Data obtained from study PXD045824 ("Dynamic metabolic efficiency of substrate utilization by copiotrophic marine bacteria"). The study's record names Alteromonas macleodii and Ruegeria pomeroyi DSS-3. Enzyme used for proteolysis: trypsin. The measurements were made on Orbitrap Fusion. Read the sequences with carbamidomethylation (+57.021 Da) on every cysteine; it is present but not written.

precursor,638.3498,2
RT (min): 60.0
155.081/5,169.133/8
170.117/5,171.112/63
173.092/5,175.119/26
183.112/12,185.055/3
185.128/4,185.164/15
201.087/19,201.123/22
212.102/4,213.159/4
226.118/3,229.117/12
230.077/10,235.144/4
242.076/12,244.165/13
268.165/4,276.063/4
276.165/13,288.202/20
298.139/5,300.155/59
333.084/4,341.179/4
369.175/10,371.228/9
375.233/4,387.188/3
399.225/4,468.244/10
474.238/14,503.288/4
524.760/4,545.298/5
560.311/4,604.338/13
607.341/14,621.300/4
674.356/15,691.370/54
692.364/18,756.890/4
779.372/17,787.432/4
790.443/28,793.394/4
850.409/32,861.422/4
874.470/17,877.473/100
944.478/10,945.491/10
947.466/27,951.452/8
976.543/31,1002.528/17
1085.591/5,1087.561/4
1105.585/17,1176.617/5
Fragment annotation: 171.112 b2+; 175.119 y1+; 183.112 int. VT-H2O; 201.087 int. AE; 201.123 int. VT; 229.117 int. EV; 276.165 y2+; 300.155 b3+; 371.228 a4+; 375.233 y3+; 387.188 int. AEVS; 399.225 b4+; 468.244 b5-H2O+; 503.288 y4+; 604.338 y5+; 674.356 y6-NH3+; 691.370 y6+; 790.443 y7+; 877.473 y8+; 976.543 y9+; 1087.561 y10-H2O+; 1105.585 y10+; 1176.617 y11+
Possible identities:
1. VAEVSVSTQVTR	very high
PTMs: none | Calculated monoisotopic mass: 1274.6830 Da | Mass error: +1.6 ppm | Matched intensity: 59% | Bonds covered: 11 of 11 | Protein: Lipoprotein (SPO3498a, V5UYY2) | Location: 35-46 | Organism: Ruegeria pomeroyi | Residues whose order the peaks leave open: none
Likely also present: ATGPTASASMDIR/2 at m/z 639.31, with 173.092 b2+; 288.202 y2+; 621.300 y5+; 779.372 y7+; 850.409 y8+; 951.452 y9+